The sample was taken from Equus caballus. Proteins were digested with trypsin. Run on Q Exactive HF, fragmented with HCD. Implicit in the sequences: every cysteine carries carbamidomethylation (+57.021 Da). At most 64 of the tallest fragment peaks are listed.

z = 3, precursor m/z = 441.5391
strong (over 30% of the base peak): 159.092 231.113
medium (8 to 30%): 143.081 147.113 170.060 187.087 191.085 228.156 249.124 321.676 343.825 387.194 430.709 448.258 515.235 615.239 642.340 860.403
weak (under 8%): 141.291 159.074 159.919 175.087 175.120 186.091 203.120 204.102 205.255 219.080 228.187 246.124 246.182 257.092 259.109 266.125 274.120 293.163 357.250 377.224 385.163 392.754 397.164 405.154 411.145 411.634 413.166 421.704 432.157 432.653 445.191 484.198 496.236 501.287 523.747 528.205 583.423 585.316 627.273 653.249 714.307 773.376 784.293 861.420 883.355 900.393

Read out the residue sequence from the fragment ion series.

Since the precursor at m/z 441.5391 has charge 3+, its neutral mass is 1321.595 Da.

We read the y series from the C-terminus, starting from water plus a proton (19.018):
y1 147.113: +128.095 = K
y2 246.182: +99.069 = V
y3 377.224: +131.042 = M
y4 448.258: +71.034 = A
y5 585.316: +137.058 = H
y6 642.340: +57.024 = G
y7 773.376: +131.036 = M
y8 860.403: +87.027 = S
What remains between the final y ion and the whole peptide (MH+)? 462.20 = a gap (residues unknown)

Combined: [462.20 Da]SMGHAMVK. These steps give only the mass of each gap.

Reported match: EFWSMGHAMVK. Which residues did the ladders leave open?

EFW weighs 462.190, for the gap of 462.20.
Total: 1321.595 Da calculated, 1321.595 Da from the precursor.

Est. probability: 99%
What each peak is:
147.113 → y1
159.092 → imm. W
191.085 → internal SM-CO
219.080 → internal SM
246.124 → internal WS-CO
246.182 → y2
249.124 → a2
259.109 → b2-H2O
266.125 → internal GHA
274.120 → internal WS
293.163 → y5^2+
321.676 → y6^2+
377.224 → y3
387.194 → y7^2+
397.164 → internal MGHA
421.704 → y8-H2O^2+
430.709 → y8^2+
445.191 → b3-H2O
448.258 → y4
515.235 → y9-NH3^2+
523.747 → y9^2+
585.316 → y5
642.340 → y6
773.376 → y7
860.403 → y8